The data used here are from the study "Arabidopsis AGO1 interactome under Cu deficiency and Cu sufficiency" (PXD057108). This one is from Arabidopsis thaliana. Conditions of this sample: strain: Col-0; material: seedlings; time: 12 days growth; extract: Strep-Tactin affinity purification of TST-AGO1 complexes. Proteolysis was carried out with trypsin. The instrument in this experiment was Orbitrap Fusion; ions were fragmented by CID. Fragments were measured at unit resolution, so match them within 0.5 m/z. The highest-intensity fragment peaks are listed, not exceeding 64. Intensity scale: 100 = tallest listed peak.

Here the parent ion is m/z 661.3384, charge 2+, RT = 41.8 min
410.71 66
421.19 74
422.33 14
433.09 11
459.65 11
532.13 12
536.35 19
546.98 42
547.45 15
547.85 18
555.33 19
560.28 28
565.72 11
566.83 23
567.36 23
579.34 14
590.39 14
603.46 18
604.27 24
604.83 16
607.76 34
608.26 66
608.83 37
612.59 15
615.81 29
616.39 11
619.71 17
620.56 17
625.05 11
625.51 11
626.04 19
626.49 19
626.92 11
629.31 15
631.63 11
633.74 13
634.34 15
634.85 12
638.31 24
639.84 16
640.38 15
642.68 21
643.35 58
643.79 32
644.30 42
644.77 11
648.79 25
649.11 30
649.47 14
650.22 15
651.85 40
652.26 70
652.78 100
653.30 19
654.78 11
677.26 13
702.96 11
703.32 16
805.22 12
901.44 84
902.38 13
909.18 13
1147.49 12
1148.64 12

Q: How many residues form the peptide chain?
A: 10 residues in total.

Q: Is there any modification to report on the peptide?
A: Yes, specifically carbamidomethylation on C2.

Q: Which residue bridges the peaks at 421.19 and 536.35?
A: The interval measures 115.16 and matches aspartate (D), residue mass 115.03.

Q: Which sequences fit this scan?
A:
1. LC[Carbamidomethyl]LDRQDFVR 0.98

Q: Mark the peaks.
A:
parent-H2O++ 652.78
b7 901.44
y3 421.19
y6++ 410.71
y4 536.35
y9++ 604.83
b5-H2O 640.38
y3 iso1 422.33
b7 iso1 902.38
b9 1147.49

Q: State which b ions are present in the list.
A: b7 and b9.